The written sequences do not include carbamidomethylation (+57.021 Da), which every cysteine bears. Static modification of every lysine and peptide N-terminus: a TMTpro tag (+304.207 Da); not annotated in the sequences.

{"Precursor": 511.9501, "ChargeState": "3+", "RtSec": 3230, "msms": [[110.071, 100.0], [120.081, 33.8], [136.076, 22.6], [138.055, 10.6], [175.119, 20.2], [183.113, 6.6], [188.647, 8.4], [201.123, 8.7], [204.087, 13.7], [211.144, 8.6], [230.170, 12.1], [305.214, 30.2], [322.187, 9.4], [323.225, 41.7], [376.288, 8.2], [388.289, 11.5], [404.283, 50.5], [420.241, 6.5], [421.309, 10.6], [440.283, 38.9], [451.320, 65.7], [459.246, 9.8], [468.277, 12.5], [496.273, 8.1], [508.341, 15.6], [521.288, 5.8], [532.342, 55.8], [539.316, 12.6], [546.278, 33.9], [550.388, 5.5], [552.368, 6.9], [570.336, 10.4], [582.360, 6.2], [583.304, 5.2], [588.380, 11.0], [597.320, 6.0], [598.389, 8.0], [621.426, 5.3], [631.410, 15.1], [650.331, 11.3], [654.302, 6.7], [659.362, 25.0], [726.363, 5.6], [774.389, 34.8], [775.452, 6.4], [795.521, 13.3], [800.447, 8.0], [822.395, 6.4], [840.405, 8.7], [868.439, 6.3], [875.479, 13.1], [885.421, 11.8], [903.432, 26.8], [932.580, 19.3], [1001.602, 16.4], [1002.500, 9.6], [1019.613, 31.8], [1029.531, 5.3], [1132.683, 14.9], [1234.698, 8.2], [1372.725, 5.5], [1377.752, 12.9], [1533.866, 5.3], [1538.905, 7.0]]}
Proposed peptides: {"VQVEDLSHFR": "99%"}
Precursor error: +0.8 ppm | Stretches of unproven order: none
Identified fragments: 175.119 y1, 322.187 y2, 459.246 y3, 546.278 y4, 659.362 y5, 774.389 y6, 903.432 y7, 1002.500 y8, 404.283 b1, 532.342 b2, 631.410 b3, 875.479 b5, 885.421 y7-H2O, 376.288 a1, 183.113 internal-LS-H2O, 201.123 internal-LS, 110.071 Imm-H, 120.081 Imm-F, 305.214 intact tag

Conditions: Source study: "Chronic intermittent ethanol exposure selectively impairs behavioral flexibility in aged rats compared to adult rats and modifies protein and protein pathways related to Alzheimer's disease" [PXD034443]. The sample was sourced from Rattus norvegicus. Recorded for this sample: material: hippocampus; time: young adult (8 weeks old at start); tmt mix: ethanol gavage and water gavage rats; fraction: 22. Proteins were proteolysed with trypsin. Run on Q Exactive HF.